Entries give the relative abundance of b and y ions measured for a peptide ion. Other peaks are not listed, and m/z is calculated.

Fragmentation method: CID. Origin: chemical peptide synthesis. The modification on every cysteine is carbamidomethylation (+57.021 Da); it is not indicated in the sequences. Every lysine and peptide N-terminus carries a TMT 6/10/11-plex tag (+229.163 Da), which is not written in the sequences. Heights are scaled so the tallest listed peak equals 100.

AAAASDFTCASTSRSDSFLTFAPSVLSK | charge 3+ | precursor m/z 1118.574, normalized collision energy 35
> 372.2444[9] = b2
> 376.2757[9] = y1
> 443.2816[13] = b3
> 463.3078[9] = y2
> 514.3187[9] = b4
> 576.3918[13] = y3
> 601.3507[4] = b5
> 675.4603[4] = y4
> 716.3776[39] = b6
> 762.4922[9] = y5
> 813.8908[4] = b14++
> 857.4068[9] = b15++
> 859.5450[83] = y6
> 863.4460[9] = b7
> 864.4745[4] = y14++
> 914.9203[57] = b16++
> 930.5822[30] = y7
> 942.5250[9] = y15++
> 958.4363[4] = b17++
> 964.4937[9] = b8
> 1031.9705[13] = b18++
> 1036.5649[4] = y17++
> 1077.6505[26] = y8
> 1080.0809[13] = y18++
> 1088.5126[30] = b19++
> 1139.0364[9] = b20++
> 1178.6982[17] = y9
> 1195.5615[13] = b10
> 1212.5706[39] = b21++
> 1246.1387[13] = y21++
> 1248.0891[100] = b22++
> 1282.5935[4] = b11
> 1291.7823[9] = y10
> 1296.6155[9] = b23++
> 1319.6729[74] = y22++
> 1340.1316[9] = b24++
> 1377.1863[13] = y23++
> 1383.6412[4] = b12
> 1389.6658[9] = b25++
> 1420.7024[22] = y24++
> 1438.8507[4] = y11
> 1446.2078[17] = b26++
> 1456.2209[26] = y25++
> 1489.7238[9] = b27++
> 1491.7395[17] = y26++
> 1525.8827[39] = y12
> 1527.2581[48] = y27++
> 1828.8333[4] = b16

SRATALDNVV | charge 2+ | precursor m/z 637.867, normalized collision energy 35
> 415.2583[3] = b6++
> 473.3033[100] = b2
> 479.7694[7] = y9++
> 529.7932[69] = b8++
> 544.3405[2] = b3
> 579.3275[76] = b9++
> 630.3457[10] = y6
> 716.4252[1] = b5
> 829.5093[3] = b6
> 944.5363[3] = b7
> 1058.5792[6] = b8

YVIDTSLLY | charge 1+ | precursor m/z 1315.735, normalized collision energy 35
> 393.2336[4] = b1
> 492.3019[11] = b2
> 605.3860[13] = b3
> 720.4130[59] = b4
> 821.4606[19] = b5
> 908.4927[39] = b6
> 1021.5767[72] = b7
> 1134.6608[100] = b8

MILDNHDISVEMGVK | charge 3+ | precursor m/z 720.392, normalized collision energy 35
> 238.1757[3] = y2++
> 376.2757[26] = y1
> 474.2948[3] = b2
> 475.3441[12] = y2
> 477.2574[6] = b6++
> 532.3656[62] = y3
> 534.7709[68] = b7++
> 546.3203[3] = y8++
> 587.3788[3] = b3
> 591.3129[62] = b8++
> 634.8290[32] = b9++
> 663.4061[41] = y4
> 672.3632[12] = y10++
> 684.3632[21] = b10++
> 702.4058[38] = b4
> 729.3846[35] = y11++
> 748.8845[100] = b11++
> 792.4487[62] = y5
> 814.4047[50] = b12++
> 816.4487[12] = b5
> 842.9154[62] = b13++
> 843.4401[38] = y13++
> 891.5171[18] = y6
> 892.4496[29] = b14++
> 899.9822[6] = y14++
> 953.5076[3] = b6
> 978.5491[29] = y7
> 1091.6332[9] = y8
> 1206.6602[3] = y9

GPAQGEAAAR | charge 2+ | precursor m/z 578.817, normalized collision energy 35
> 175.1190[19] = y1
> 246.1561[5] = y2
> 259.1401[5] = y5++
> 287.1917[23] = b1
> 287.6508[4] = y6++
> 317.1932[3] = y3
> 351.6801[3] = y7++
> 384.2444[7] = b2
> 387.1987[7] = y8++
> 388.2303[91] = y4
> 435.7250[11] = y9++
> 455.2816[32] = b3
> 517.2729[12] = y5
> 574.2944[4] = y6
> 583.3401[19] = b4
> 640.3616[13] = b5
> 702.3529[17] = y7
> 769.4042[100] = b6
> 773.3900[4] = y8
> 840.4413[28] = b7
> 870.4428[45] = y9
> 911.4784[43] = b8
> 982.5155[64] = b9

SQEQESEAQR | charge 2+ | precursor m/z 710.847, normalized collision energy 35
> 303.1775[5] = y2
> 317.2022[16] = b1
> 374.2146[72] = y3
> 445.2608[27] = b2
> 503.2572[6] = y4
> 574.3034[74] = b3
> 590.2892[98] = y5
> 719.3318[7] = y6
> 831.4046[100] = b5
> 847.3904[48] = y7
> 918.4366[26] = b6
> 976.4330[21] = y8
> 1047.4792[91] = b7
> 1104.4916[17] = y9
> 1118.5164[33] = b8
> 1246.5750[51] = b9

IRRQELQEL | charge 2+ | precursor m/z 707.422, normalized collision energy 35
> 392.2612[8] = b4++
> 456.7825[28] = b5++
> 499.3554[6] = b2
> 513.3245[8] = b6++
> 577.3538[24] = b7++
> 631.3297[2] = y5
> 641.8751[100] = b8++
> 655.4565[4] = b3
> 915.4894[6] = y7

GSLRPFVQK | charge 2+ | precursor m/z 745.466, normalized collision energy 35
> 287.1917[3] = b1
> 374.2237[10] = b2
> 375.7392[2] = y4++
> 376.2757[50] = y1
> 444.2687[3] = b6++
> 487.3078[15] = b3
> 493.8029[4] = b7++
> 502.3161[6] = y6++
> 504.3343[28] = y2
> 557.8322[13] = b8++
> 558.8582[16] = y7++
> 602.3742[22] = y8++
> 603.4027[12] = y3
> 643.4089[57] = b4
> 750.4711[2] = y4
> 847.5239[100] = y5
> 887.5300[6] = b6
> 986.5984[16] = b7
> 1003.6250[7] = y6
> 1114.6571[30] = b8
> 1116.7091[11] = y7
> 1203.7411[2] = y8

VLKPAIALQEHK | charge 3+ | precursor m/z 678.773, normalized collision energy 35
> 257.1710[5] = y2++
> 329.2386[14] = b1
> 376.2757[59] = y1
> 400.2939[34] = b3++
> 442.3227[16] = b2
> 448.8203[3] = b4++
> 477.7821[5] = y6++
> 484.3389[26] = b5++
> 513.3347[60] = y2
> 534.3242[2] = y7++
> 540.8809[100] = b6++
> 569.8427[3] = y8++
> 576.3995[57] = b7++
> 618.3691[29] = y9++
> 632.9415[36] = b8++
> 642.3773[41] = y3
> 696.9708[43] = b9++
> 761.4921[53] = b10++
> 770.4358[29] = y4
> 796.9980[9] = y10++
> 799.5806[19] = b3
> 830.0215[22] = b11++
> 853.5401[19] = y11++
> 883.5199[22] = y5
> 954.5570[26] = y6
> 967.6705[3] = b5
> 1067.6411[5] = y7
> 1080.7545[9] = b6
> 1151.7916[7] = b7
> 1235.7310[19] = y9
> 1264.8757[5] = b8
> 1392.9343[2] = b9
> 1521.9769[3] = b10